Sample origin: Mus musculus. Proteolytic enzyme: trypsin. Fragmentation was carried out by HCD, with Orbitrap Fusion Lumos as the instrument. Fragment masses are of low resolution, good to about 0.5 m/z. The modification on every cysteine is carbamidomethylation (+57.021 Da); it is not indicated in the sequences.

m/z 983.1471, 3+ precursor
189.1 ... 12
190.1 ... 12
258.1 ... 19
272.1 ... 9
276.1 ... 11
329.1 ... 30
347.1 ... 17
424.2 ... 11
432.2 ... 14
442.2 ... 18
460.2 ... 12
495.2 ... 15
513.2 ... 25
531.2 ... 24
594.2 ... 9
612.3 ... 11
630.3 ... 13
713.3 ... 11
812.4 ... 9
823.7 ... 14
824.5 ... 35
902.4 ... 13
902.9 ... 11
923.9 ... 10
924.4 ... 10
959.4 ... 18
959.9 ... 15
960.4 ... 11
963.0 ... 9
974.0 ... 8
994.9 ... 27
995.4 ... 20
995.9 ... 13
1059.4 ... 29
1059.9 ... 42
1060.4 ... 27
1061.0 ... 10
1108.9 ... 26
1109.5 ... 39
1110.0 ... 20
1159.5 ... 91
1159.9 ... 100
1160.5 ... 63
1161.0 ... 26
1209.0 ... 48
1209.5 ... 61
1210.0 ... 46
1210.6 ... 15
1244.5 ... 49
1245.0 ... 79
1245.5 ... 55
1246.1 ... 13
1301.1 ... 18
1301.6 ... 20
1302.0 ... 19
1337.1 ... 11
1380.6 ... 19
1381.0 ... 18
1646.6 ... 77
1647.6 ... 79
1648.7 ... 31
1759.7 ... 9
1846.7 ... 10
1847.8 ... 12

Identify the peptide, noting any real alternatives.
TSSALAVTVEAASLPEEEKEEEELEEK (prob. 0.99)

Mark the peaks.
189.1 [b_2], 258.1 [b_3-18 or y_2-18], 276.1 [y_2 or b_3], 329.1 [b_4-18], 347.1 [b_4], 432.2 [a_5], 442.2 [b_5-18], 460.2 [b_5], 513.2 [b_6-18], 531.2 [b_6], 612.3 [b_7-18], 630.3 [b_7], 713.3 [b_8-18], 812.4 [b_9-18], 823.7 [y_13^2+], 924.4 [y_15^2+], 959.9 [y_16^2+], 994.9 [y_17^2+], 1059.9 [y_18^2+], 1109.5 [y_19^2+], 1159.9 [y_20^2+], 1209.5 [y_21^2+], 1245.0 [y_22^2+], 1301.1 [y_23^2+], 1301.6 [b_14], 1337.1 [y_24^2+ or b_25^2+], 1380.6 [y_25^2+ or b_15-18], 1646.6 [y_13], 1647.6 [y_13 isotope], 1759.7 [y_14], 1846.7 [y_15], 1847.8 [y_15 isotope]

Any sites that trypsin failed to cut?
missed=1; after K19.

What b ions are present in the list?
b2, b4, b5, b6, b7 and b14.

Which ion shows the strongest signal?
The peak at m/z 1159.9 belongs to y_20^2+, i.e. the last 20 residues (TVEAASLPEEEKEEEELEEK), charge 2+.